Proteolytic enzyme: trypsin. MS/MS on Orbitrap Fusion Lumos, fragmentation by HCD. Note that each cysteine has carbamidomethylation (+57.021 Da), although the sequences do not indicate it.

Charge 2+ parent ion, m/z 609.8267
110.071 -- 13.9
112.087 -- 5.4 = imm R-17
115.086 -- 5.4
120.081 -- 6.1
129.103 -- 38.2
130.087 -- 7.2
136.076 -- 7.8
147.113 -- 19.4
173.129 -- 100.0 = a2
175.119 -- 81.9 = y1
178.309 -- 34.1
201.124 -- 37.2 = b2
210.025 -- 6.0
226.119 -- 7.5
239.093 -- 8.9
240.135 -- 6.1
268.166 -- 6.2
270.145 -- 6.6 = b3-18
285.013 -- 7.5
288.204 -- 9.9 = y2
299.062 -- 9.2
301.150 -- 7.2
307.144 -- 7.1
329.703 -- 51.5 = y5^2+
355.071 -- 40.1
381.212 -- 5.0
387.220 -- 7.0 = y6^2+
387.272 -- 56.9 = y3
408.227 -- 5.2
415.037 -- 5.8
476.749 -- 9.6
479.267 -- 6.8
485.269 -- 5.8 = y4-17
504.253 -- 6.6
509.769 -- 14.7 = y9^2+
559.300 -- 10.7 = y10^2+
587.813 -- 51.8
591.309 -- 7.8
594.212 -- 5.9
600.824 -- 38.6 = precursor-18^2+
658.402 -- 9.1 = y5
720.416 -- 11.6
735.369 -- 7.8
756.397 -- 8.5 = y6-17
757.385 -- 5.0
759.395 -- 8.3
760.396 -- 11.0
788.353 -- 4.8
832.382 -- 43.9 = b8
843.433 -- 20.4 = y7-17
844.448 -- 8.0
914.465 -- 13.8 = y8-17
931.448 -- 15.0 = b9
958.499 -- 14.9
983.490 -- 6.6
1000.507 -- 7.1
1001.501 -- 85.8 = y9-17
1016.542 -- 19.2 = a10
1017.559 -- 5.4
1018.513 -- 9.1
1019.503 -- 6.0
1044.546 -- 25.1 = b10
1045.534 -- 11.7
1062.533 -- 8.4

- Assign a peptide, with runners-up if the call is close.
  TVSASDRDVLR
ID confidence: almost certain, 99%

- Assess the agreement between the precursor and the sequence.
  Calculation gives m/z 609.8255, hence an error of +2.0 ppm.